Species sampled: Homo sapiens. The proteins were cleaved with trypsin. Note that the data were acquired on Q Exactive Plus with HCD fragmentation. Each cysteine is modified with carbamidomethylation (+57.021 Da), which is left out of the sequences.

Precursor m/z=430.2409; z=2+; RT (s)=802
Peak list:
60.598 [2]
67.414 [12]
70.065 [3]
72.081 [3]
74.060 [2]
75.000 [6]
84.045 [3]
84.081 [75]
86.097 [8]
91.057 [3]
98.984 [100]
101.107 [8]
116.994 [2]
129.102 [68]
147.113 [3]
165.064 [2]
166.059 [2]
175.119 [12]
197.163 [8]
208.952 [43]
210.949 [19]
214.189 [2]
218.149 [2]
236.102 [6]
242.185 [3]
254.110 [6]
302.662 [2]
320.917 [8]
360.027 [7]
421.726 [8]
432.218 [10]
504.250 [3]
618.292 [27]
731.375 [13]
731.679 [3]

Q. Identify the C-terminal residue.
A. R, arginine.

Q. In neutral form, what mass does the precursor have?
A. It comes to 858.467 Da, via (m/z − 1.00728) × 2.

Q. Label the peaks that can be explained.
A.
175.119,y1
504.250,y4
618.292,y5
731.375,y6
242.185,b2
101.107,a1
214.189,a2
421.726,prec-17^2+
84.045,immonium Q-17
84.081,immonium K-17
86.097,immonium L/I

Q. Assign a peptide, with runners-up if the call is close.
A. KLNQNSR
Estimated probability: 95%

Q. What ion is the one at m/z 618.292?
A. At m/z 618.292: y5, corresponding to the last 5 residues (NQNSR), charge 1+.

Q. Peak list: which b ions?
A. b2.

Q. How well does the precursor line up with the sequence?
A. We calculate m/z 430.2409, so the error is +0.1 ppm.